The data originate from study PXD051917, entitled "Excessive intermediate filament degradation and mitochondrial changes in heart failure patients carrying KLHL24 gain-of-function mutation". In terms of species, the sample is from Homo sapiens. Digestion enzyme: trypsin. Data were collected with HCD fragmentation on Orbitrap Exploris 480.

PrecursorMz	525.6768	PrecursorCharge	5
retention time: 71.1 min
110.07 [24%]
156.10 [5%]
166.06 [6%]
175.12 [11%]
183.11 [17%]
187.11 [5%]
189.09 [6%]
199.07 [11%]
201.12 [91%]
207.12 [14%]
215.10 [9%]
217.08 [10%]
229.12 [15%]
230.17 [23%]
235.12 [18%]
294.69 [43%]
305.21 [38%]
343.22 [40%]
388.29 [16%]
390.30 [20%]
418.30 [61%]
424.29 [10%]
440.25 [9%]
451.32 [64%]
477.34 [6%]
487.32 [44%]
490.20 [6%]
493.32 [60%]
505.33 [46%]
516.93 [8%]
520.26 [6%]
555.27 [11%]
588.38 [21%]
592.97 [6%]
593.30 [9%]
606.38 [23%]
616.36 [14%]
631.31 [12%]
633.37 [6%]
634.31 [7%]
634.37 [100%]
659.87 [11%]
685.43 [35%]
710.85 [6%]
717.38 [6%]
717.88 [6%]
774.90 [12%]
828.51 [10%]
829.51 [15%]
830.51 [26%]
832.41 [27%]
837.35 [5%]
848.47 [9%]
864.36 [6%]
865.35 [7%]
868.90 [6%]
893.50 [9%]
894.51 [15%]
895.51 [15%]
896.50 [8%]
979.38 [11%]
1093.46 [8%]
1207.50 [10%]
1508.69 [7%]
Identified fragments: y1 +K(+304.21) (451.32), y2 +H (588.38), y2(2+) (294.69), y3 +P (685.43), y3(2+) (343.22), y8(2+) (659.87), y8(3+) (440.25), y9(2+) +D (717.38), y10(2+) +D (774.90), y10(3+) (516.93), y11(2+) +D (832.41), y11(3+) (555.27), y12(3+) +I (592.97), y13(3+) +D (631.31), b1 +(+304.21)-L (418.30), b2 +S (505.33), b3 +E (634.37), b5 +VD (848.47), b2-H2O (487.32), b3-H2O (616.36), a1 (390.30), a2 (477.34), a3 (606.38), VD-CO internal (187.11), SE-CO internal (189.09), SE-H2O internal (199.07), EV-CO internal (201.12), PH-CO internal (207.12), VD internal (215.10), SE internal (217.08), EV internal (229.12), PH internal (235.12), ERPH internal (520.26), imm. H (110.07), cleaved tag (305.21), y12(3+) iso1 (593.30), y9(2+) iso1 (717.88)
Proposed peptide: (+304.21)-LSEVDIDDDERPHNPHK(+304.21) (confident, 99%)
Formula: C100[13C]14H180N28[15N]4O38; Precursor error: -0.4 ppm; Share of listed intensity explained: 73%; Bonds covered: 12 of 16; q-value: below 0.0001; Species: Homo sapiens; Order not fixed by the main ion series: E10-N14